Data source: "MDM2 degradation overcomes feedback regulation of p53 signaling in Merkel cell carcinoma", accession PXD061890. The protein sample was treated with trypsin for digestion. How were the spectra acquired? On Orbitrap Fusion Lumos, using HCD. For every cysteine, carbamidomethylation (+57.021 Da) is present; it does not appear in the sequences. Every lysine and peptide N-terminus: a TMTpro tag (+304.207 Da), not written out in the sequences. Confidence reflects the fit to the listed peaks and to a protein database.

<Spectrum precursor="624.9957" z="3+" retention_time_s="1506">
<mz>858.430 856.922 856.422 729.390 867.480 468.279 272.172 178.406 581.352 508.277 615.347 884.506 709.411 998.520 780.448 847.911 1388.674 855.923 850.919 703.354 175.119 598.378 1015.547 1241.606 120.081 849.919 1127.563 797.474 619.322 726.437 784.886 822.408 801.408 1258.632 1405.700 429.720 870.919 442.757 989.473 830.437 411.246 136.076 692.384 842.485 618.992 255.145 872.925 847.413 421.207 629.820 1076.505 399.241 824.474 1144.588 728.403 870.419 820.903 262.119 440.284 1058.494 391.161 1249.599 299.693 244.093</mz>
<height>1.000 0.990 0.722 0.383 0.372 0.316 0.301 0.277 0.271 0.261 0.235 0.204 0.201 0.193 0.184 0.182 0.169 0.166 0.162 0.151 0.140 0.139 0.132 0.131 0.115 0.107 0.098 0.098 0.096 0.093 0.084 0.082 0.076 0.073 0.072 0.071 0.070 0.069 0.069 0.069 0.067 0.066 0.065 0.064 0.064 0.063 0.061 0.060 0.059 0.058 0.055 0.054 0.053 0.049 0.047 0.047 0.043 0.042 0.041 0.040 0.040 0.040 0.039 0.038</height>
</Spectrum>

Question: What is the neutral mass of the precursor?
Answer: Multiplying (m/z − 1.00728) by 3 gives a neutral mass of 1871.965 Da.

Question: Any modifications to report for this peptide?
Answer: No modification to report.

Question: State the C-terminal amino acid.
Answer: Arginine, written R.

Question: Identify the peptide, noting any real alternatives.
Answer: YFNEMSAQGLRPR (confidence 99%)

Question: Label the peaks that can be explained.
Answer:
- b4, 858.430
- b3, 729.390
- y8-17, 867.480
- b1, 468.279
- y2, 272.172
- y5-17, 581.352
- y9^2+, 508.277
- b2, 615.347
- y8, 884.506
- y6-17, 709.411
- y9-17, 998.520
- y7-17, 780.448
- y12-17, 1388.674
- y12^2+, 703.354
- y1, 175.119
- y5, 598.378
- y9, 1015.547
- y11-17, 1241.606
- F immonium, 120.081
- y10-17, 1127.563
- y7, 797.474
- parent-17^3+, 619.322
- y6, 726.437
- b11^2+, 801.408
- y11, 1258.632
- y12, 1405.700
- y8^2+, 442.757
- b5, 989.473
- a4, 830.437
- y3-17, 411.246
- Y immonium, 136.076
- parent-18^3+, 618.992
- y2-17, 255.145
- y11^2+, 629.820
- b6, 1076.505
- y7^2+, 399.241
- y10, 1144.588
- FN internal, 262.119
- a1, 440.284
- b6-18, 1058.494
- FNE internal, 391.161
- y5^2+, 299.693
- NE internal, 244.093

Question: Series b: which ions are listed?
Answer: b1, b2, b3, b4, b5, b6 and b11.

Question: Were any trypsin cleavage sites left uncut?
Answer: Zero.